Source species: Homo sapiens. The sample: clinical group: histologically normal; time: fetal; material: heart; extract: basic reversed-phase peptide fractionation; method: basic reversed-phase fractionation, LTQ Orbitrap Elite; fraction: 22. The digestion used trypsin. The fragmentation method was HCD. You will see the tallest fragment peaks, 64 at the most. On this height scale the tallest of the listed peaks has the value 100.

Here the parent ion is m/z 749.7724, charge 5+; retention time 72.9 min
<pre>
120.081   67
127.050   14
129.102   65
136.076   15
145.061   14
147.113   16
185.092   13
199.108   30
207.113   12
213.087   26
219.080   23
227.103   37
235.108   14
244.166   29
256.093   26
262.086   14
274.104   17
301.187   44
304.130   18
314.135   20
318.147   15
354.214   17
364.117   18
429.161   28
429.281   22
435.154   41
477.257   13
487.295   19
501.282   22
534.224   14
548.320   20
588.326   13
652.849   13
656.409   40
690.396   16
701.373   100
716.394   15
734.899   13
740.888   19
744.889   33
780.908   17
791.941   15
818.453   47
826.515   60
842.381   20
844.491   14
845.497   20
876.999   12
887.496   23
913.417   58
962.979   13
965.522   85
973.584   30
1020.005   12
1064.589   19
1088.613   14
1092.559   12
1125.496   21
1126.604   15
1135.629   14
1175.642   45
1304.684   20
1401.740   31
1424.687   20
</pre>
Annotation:
| m/z | ion |
|---|---|
| 147.113 | y(1) +K |
| 244.166 | y(2) +P |
| 301.187 | y(3) +G |
| 429.281 | y(4) +K |
| 656.409 | y(6) +NL |
| 826.515 | y(8) +GI |
| 973.584 | y(9) +F |
| 487.295 | y(9)²⁺ |
| 1088.613 | y(10) +D |
| 1175.642 | y(11) +S |
| 588.326 | y(11)²⁺ |
| 1304.684 | y(12) +E |
| 652.849 | y(12)²⁺ |
| 1401.740 | y(13) +P |
| 701.373 | y(13)²⁺ |
| 744.889 | y(14)²⁺ +S |
| 145.061 | b(2) +GS |
| 274.104 | b(3) +E |
| 842.381 | b(9) |
| 913.417 | b(10) +A |
| 1125.496 | b(12) +PD |
| 1424.687 | b(15) +ISV |
| 962.979 | b(20)²⁺ |
| 1020.005 | b(21)²⁺ +N |
| 129.102 | y(1)-H2O |
| 127.050 | b(2)-H2O |
| 256.093 | b(3)-H2O |
| 185.092 | int. SP |
| 199.108 | int. PE-CO |
| 213.087 | int. PD |
| 219.080 | int. M(ox)A |
| 227.103 | int. PE |
| 262.086 | int. NM(ox) |
| 314.135 | int. SPE |
| 354.214 | int. KGPA |
| 429.161 | int. PESD |
| 120.081 | F immonium |
Potential peptides:
- GSEVGFHGAAPDISVKGPAFNM(ox)ASPESDFGINLKGPK | 0.99
Formula: C166H254N44O53S | Calculated monoisotopic mass: 3743.8254 Da | Mass error: +0.1 ppm | Source protein: Neuroblast differentiation-associated protein AHNAK (AHNAK, Q09666) | Location: 5529-5565 | Order not fixed by the main ion series: G1-S2, V4-A9, P11-D12, I13-V15, K16-F20, M22-A23, G30-I31, N32-L33